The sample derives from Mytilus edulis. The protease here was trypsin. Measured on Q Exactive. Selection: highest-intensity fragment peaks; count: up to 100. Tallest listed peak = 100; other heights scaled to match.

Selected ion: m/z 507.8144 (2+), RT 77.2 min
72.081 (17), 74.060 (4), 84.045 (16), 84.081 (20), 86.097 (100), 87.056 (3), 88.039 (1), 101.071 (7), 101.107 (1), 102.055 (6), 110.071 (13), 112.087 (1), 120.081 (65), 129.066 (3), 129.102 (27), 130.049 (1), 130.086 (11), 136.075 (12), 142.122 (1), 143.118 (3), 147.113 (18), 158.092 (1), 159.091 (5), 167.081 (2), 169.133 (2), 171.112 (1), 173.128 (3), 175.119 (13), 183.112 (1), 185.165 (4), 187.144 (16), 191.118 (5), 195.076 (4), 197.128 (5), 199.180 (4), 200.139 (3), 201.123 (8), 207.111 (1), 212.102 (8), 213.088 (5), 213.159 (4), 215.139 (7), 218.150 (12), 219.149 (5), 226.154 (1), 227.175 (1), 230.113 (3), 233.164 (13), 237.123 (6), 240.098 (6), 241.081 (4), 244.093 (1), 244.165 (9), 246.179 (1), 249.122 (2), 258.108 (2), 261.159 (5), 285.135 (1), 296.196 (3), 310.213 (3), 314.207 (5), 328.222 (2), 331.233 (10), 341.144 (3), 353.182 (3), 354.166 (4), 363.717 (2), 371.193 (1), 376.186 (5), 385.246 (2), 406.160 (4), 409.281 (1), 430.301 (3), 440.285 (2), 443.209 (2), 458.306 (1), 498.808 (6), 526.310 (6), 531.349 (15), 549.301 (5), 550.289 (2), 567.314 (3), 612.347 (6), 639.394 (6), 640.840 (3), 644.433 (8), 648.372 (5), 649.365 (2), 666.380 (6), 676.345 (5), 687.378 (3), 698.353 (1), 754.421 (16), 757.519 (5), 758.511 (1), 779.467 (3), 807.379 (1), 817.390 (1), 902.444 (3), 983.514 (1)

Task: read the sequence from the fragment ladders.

Precursor at m/z 507.8144 and 2+, hence neutral mass 1013.614 Da.

Beginning at water plus a proton (19.018), read the y ions from the C-terminus:
y1 147.113: +128.095 = K
y2 218.150: +71.037 = A
y3 331.233: +113.083 = L/I
y4 430.301: +99.068 = V
y5 531.349: +101.048 = T
y6 644.433: +113.084 = L/I
y7 757.519: +113.086 = L/I
The gap from the last y ion to the whole peptide (MH+) is 257.10, which corresponds to a gap that fits A + W, or C(+57.02) + P, or E + Q (order open)

Start at 1.007 (a proton) and follow the b series from the N-terminus:
b2 258.108: +257.101 = a gap that fits A + W, or C(+57.02) + P, or E + Q (order open)
b3 371.193: +113.085 = L/I

Sequence with mass gaps: [257.101 Da]LLTVLAK. L stands for leucine or isoleucine, which have the same mass.

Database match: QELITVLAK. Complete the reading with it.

- QE: calculated 257.101, observed 257.101
Peptide mass: 1013.612 Da (calculated).

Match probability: 0.99
Annotated peaks:
y1: 147.113
y2: 218.150
y3: 331.233
y4: 430.301
y5: 531.349
y6: 644.433
y7: 757.519
b2: 258.108
b3: 371.193
y1-H2O: 129.102
y1-NH3: 130.086
y2-H2O: 200.139
y2-NH3: 201.123
y3-NH3: 314.207
b2-H2O: 240.098
b2-NH3: 241.081
b3-H2O: 353.182
b3-NH3: 354.166
b5-H2O: 567.314
b6-H2O: 666.380
b7-H2O: 779.467
a1: 101.071
a2: 230.113
precursor-H2O^2: 498.808
int LIT-H2O: 310.213
int LIT: 328.222
int TVLA: 385.246
V immonium: 72.081
T immonium: 74.060
E-H2O immonium: 84.045
K-NH3 immonium: 84.081
L/I immonium: 86.097
K immonium: 101.107
E immonium: 102.055